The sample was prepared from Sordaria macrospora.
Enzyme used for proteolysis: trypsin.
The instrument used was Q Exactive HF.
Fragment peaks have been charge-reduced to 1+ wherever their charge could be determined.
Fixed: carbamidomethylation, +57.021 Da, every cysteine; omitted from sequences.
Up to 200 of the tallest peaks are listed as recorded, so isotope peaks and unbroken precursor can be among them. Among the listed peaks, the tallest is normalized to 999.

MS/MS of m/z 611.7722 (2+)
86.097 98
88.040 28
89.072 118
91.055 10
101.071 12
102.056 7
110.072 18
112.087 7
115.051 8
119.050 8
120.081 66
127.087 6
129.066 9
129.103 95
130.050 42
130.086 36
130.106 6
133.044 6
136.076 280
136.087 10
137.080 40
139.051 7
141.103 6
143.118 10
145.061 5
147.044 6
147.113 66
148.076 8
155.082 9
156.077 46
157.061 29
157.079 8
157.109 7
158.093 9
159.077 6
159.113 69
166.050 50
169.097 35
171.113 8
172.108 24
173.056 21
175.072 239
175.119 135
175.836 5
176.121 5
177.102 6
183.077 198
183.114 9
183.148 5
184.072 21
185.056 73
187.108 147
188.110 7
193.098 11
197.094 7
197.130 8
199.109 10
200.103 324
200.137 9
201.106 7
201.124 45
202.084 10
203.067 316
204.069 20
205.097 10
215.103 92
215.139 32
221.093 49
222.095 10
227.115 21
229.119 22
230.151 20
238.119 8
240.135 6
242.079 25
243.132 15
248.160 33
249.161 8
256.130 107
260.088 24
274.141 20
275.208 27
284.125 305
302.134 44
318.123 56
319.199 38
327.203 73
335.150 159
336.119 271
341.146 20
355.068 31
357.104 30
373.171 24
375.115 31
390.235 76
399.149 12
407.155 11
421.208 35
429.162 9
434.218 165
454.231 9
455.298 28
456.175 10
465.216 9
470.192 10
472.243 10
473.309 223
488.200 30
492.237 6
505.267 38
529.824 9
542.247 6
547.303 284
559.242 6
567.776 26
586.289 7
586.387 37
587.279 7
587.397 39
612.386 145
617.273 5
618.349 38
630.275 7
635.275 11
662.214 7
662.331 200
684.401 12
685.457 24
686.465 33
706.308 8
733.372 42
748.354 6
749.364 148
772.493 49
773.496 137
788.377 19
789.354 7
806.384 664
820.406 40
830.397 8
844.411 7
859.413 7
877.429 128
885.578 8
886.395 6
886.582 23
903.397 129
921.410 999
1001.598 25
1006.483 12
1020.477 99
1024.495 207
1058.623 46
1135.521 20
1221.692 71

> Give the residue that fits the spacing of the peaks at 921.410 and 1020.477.
Gap: 99.067 | Match: valine (V) | Residue mass: 99.068

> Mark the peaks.
175.119 -> y1, 335.150 -> y2, 434.218 -> y3, 547.303 -> y4, 662.331 -> y5, 749.364 -> y6, 806.384 -> y7, 921.410 -> y8, 1020.477 -> y9, 203.067 -> b2, 302.134 -> b3, 157.109 -> y1-H2O, 158.093 -> y1-NH3, 318.123 -> y2-NH3, 788.377 -> y7-H2O, 789.354 -> y7-NH3, 903.397 -> y8-H2O, 185.056 -> b2-H2O, 284.125 -> b3-H2O, 399.149 -> b4-H2O, 456.175 -> b5-H2O, 88.040 -> a1, 175.072 -> a2, 274.141 -> a3, 145.061 -> internal GS, 159.113 -> internal SV-CO, 169.097 -> internal SV-H2O, 173.056 -> internal DG, 187.108 -> internal SV, 201.124 -> internal DL-CO, 215.103 -> internal VD, 229.119 -> internal DL, 242.079 -> internal DGS-H2O, 260.088 -> internal DGS, 373.171 -> internal GSDL, 375.115 -> internal DGSD, 86.097 -> Imm-L/I, 112.087 -> Imm-R-NH3, 133.044 -> Imm-C(cam), 176.121 -> y1 13C, 188.110 -> internal SV 13C, 204.069 -> b2 13C

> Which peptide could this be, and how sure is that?
DSVDGSDLVCR (99%)